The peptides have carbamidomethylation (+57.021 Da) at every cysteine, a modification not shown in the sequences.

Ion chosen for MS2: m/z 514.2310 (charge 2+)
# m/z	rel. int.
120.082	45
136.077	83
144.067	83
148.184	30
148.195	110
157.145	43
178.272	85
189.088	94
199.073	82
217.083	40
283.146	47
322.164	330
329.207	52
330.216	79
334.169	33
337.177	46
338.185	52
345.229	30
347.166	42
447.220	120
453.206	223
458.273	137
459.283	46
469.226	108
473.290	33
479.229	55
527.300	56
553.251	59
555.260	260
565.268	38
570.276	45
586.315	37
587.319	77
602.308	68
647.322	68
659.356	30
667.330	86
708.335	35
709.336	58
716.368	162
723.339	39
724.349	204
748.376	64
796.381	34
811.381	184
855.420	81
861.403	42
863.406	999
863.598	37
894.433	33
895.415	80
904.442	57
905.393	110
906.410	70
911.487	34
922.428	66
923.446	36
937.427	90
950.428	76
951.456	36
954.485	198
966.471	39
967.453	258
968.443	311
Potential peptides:
1. DTSGPTMRY: 0.99
Modifications: none
Elemental formula: C42H66N12O16S
Calculated monoisotopic mass: 1026.4440 Da
Error: +3.3 ppm
Explained intensity: 48%
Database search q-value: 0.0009
Organism: Homo sapiens
Neutral mass: 1026.447 Da
Explained peaks:
338.185  y2
469.226  y3
570.276  y4
667.330  y5
334.169  y5++
724.349  y6
811.381  y7
322.164  z2
453.206  z3
708.335  z6
217.083  b2
863.406  c8
553.251  y4-NH3
894.433  y8-H2O
895.415  y8-NH3
555.260  z4+H
709.336  z6+H
199.073  b2-H2O
189.088  a2
136.077  Y immonium

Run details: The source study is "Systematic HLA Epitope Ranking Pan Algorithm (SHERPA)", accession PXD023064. The sample was taken from Homo sapiens. Keep in mind that nobody digested this sample with a protease before measuring it. Instrument: Orbitrap Fusion Lumos, EThcD.